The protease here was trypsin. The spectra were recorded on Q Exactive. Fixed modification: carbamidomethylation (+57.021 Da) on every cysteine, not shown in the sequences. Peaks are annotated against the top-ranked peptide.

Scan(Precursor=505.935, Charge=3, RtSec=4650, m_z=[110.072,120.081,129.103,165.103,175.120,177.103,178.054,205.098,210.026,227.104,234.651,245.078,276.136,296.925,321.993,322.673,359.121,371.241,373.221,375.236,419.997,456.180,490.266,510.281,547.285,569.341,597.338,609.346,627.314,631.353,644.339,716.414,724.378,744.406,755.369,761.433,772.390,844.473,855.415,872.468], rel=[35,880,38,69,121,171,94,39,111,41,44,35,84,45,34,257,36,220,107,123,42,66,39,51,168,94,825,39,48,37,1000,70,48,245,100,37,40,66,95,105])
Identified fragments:
y1: 175.120
y3: 375.236
y4: 490.266
y5: 547.285
y6: 644.339
y6 2+: 322.673
y7: 772.390
b3: 371.241
b4 2+: 234.651
b5: 597.338
b6: 744.406
b7: 872.468
y6-NH3: 627.314
y7-NH3: 755.369
a5: 569.341
a6: 716.414
a7: 844.473
internal-PE: 227.104
internal-FQ: 276.136
imm(F): 120.081
Ranked matches: {"RTLPEFQPGDTVR": "near certain, 99%"}
Modified residues: none
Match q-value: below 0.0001
Residues whose order the peaks leave open: R1-L3, T11-V12